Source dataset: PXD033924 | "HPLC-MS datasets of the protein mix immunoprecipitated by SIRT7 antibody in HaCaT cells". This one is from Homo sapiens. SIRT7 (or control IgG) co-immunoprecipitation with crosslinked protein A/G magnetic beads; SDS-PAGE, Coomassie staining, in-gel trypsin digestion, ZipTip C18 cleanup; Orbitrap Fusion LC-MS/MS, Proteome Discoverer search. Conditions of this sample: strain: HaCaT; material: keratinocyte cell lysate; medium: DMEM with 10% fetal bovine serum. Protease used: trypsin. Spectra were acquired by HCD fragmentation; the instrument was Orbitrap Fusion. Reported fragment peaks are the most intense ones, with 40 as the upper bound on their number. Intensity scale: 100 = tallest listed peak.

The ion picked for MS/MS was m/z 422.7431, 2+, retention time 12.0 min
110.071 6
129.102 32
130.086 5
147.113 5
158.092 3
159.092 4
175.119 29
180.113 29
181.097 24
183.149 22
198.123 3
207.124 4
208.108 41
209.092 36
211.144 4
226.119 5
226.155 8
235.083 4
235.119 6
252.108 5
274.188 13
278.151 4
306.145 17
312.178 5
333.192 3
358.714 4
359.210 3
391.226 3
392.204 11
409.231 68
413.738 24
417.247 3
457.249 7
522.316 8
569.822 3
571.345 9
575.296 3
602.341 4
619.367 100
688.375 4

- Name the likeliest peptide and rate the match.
  QPPLPHR
Match confidence: 99%

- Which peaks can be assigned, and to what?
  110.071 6 Imm-H
129.102 32 unassigned
130.086 5 unassigned
147.113 5 unassigned
158.092 3 y1-NH3
159.092 4 unassigned
175.119 29 y1
180.113 29 unassigned
181.097 24 unassigned
183.149 22 internal-PL-CO
198.123 3 a2
207.124 4 internal-PH-CO
208.108 41 b2-H2O
209.092 36 b2-NH3
211.144 4 internal-PL
226.119 5 b2
226.155 8 unassigned
235.083 4 unassigned
235.119 6 internal-PH
252.108 5 unassigned
274.188 13 unassigned
278.151 4 unassigned
306.145 17 b3-NH3
312.178 5 y2
333.192 3 unassigned
358.714 4 y6 2+
359.210 3 unassigned
391.226 3 unassigned
392.204 11 y3-NH3
409.231 68 y3
413.738 24 prec-H2O 2+
417.247 3 unassigned
457.249 7 unassigned
522.316 8 y4
569.822 3 unassigned
571.345 9 unassigned
575.296 3 unassigned
602.341 4 y5-NH3
619.367 100 y5
688.375 4 unassigned